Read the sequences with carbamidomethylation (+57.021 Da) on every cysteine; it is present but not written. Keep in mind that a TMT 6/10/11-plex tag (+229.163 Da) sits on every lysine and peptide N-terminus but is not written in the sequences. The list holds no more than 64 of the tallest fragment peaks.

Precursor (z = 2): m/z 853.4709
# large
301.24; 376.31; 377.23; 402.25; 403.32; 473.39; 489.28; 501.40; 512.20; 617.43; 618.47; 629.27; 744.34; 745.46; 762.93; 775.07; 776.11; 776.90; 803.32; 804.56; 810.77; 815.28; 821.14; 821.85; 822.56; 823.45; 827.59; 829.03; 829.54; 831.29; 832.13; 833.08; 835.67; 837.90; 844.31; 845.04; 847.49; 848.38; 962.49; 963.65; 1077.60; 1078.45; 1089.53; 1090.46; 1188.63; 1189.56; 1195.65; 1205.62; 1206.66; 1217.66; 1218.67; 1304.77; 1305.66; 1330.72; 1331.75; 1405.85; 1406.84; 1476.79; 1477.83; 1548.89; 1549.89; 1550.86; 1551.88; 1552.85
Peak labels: y1 at 376.31, y2 at 489.28, y3 at 617.43, y5 at 847.49, y6 at 962.49, y7 at 1077.60, y8 at 1205.62, y9 at 1304.77, y10 at 1405.85, b1 at 301.24, b2 at 402.25, b3 at 501.40, b4 at 629.27, b5 at 744.34, b8 at 1089.53, b9 at 1217.66, b10 at 1330.72, y5-H2O at 829.54, y8-NH3 at 1188.63, a3 at 473.39, a9 at 1189.56, parent-H2O^2+ at 844.31, y1 isotope at 377.23, b2 isotope at 403.32, y3 isotope at 618.47, b5 isotope at 745.46, y5 isotope at 848.38, y6 isotope at 963.65, y7 isotope at 1078.45, b8 isotope at 1090.46, y8 isotope at 1206.66
Candidates:
1. ATVQDDTEQLK	99%
Molecular formula: C67[13C]8H126N16[15N]2O26 | Theoretical neutral mass: 1704.9300 Da | Mass error: -1.6 ppm | Share of listed intensity explained: 51% | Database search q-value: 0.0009 | From protein: Activity-dependent neuroprotector homeobox protein (Adnp, Q9Z103) | Location: 1023-1033 | Organism: Mus musculus | Order taken from the database: T7-E8

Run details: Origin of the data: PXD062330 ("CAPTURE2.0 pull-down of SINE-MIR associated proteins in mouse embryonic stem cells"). Species sampled: Mus musculus. Sample conditions: strain: embryonic stem cells; material: cells; extract: CAPTURE2.0 biotin pull-down (biotinylated dCas9 with MIR-targeting sgRNAs). Protease used: trypsin. Spectra from Orbitrap Eclipse, fragmentation method CID. Fragment tolerance: 0.5 m/z.